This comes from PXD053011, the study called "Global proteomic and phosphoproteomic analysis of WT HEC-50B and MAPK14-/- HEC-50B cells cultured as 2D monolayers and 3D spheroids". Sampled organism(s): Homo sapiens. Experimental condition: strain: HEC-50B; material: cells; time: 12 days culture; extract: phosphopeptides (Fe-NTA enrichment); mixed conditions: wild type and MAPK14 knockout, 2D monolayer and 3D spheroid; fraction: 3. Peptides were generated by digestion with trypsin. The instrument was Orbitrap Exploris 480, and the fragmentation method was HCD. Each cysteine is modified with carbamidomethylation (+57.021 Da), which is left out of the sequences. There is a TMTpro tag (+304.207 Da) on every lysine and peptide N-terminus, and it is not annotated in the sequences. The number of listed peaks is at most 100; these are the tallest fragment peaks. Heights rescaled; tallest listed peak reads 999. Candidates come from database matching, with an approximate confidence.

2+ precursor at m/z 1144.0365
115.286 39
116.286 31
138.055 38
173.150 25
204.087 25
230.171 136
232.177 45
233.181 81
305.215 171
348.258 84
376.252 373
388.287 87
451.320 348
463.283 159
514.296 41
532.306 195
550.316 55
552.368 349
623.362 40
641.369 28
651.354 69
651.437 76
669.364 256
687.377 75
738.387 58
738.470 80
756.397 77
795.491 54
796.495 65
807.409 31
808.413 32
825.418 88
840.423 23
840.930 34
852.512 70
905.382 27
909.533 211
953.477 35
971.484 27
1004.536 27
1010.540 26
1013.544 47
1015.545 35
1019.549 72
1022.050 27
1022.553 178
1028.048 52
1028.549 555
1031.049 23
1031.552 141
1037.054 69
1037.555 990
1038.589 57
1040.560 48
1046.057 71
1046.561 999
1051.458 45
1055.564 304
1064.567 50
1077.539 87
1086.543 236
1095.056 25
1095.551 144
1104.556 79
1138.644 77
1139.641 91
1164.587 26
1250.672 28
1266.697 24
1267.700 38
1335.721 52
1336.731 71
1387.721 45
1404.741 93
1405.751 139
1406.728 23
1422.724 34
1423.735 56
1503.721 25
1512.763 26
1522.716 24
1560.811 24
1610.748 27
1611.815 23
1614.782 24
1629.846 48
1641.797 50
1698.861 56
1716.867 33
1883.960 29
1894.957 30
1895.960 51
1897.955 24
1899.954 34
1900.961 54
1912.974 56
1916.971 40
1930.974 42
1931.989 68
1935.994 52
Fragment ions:
305.215	whole tag
348.258	a1
376.252	b1
451.320	y1
463.283	b2
532.306	b3-H2O
550.316	b3
552.368	y2
651.437	y3
669.364	b4-H2O
687.377	b4
738.470	y4
756.397	b5-H3PO4
795.491	y5
852.512	y6
909.533	y7
1051.458	b7-H3PO4
1095.056	parent-H3PO4 2+
1138.644	y9
1139.641	y9 iso1
1266.697	y10
1335.721	y11-H3PO4
1336.731	y11-H3PO4 iso1
Potential peptides: {"ASSHS(ph)S(ph)QTQGGGSVTK": "confident"}
PTMs: phosphorylation on S5 and phosphorylation on S6 | Chemical formula: C75[13C]14H151N23[15N]4O38P2 | Precursor mass error: +2.0 ppm | Explained intensity: 31% | Bonds covered: 13 of 15 | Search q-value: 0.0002 | Source protein: Prelamin-A/C (LMNA, P02545) | Organism: Homo sapiens | Stretches of unproven order: T8-Q9